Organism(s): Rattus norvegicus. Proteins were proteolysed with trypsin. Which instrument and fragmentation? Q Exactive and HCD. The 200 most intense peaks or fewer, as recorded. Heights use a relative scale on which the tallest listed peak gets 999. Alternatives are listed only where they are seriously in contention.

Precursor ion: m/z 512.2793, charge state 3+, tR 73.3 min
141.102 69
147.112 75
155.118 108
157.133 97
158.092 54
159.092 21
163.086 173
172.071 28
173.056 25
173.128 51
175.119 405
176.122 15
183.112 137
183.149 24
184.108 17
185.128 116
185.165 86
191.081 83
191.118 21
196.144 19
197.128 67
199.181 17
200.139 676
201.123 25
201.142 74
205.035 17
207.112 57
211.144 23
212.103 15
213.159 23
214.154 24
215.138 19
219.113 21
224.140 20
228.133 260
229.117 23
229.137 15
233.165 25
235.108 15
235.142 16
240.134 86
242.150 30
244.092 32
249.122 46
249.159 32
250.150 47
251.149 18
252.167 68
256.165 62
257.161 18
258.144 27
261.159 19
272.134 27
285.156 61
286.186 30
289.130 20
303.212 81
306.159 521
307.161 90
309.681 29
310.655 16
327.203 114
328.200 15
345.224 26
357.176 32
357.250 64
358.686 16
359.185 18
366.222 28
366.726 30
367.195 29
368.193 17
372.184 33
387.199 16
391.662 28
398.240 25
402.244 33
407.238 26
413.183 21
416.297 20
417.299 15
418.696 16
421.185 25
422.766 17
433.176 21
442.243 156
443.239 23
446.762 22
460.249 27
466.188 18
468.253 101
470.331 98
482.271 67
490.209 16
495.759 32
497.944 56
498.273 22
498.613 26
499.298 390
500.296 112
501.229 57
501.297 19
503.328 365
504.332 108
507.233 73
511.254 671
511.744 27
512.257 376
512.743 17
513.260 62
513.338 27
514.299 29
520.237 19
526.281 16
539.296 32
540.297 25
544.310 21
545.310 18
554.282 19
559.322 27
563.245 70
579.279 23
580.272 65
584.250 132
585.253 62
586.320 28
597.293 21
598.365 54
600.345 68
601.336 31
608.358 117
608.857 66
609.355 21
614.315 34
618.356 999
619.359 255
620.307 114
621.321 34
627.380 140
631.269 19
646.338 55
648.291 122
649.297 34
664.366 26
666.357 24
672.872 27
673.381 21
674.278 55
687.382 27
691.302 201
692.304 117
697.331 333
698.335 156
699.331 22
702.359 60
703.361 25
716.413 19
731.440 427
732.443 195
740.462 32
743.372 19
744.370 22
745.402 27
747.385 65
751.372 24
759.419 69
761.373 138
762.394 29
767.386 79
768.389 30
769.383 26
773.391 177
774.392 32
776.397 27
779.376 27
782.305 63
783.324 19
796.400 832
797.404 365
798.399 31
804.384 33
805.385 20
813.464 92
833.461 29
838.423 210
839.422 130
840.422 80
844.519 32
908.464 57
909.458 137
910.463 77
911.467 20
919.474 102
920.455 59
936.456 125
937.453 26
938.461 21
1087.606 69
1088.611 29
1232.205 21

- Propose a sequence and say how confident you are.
  1. [Carbamyl]-FEKDQIIDSLKR (confidence 0.85)

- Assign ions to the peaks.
  158.09 y(1)-NH3, 163.09 a(1), 175.12 y(1), 176.12 y(1) 13C, 191.08 b(1), 200.14 y(3)-NH3(2+), 252.17 y(4)(2+), 286.19 y(2)-NH3, 303.21 y(2), 309.68 y(5)(2+), 357.18 int. DQI, 366.22 y(6)(2+), 372.18 int. KDQ, 416.30 y(3), 422.77 y(7)(2+), 501.23 int. EKDQ, 503.33 y(4), 504.33 y(4) 13C, 544.31 y(9)(2+), 563.25 b(4), 600.35 y(5)-H2O, 601.34 y(5)-NH3, 608.36 y(10)(2+), 608.86 y(10)(2+) 13C, 609.36 y(10)(2+) 13C2, 618.36 y(5), 619.36 y(5) 13C, 664.37 y(11)-NH3(2+), 672.87 y(11)(2+), 674.28 b(5)-NH3, 691.30 b(5), 692.30 b(5) 13C, 731.44 y(6), 732.44 y(6) 13C, 804.38 b(6), 805.39 b(6) 13C, 844.52 y(7), 1087.61 y(9), 1088.61 y(9) 13C

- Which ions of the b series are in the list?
  b1, b4, b5 and b6.

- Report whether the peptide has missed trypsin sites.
  2 missed, following K3 and K11.

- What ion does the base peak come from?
  The ion y(5) accounts for m/z 618.356: the last 5 residues (DSLKR), charge 1+.

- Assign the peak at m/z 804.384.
  m/z 804.384 is labelled b(6), which refers to the first 6 residues (FEKDQI), charge 1+.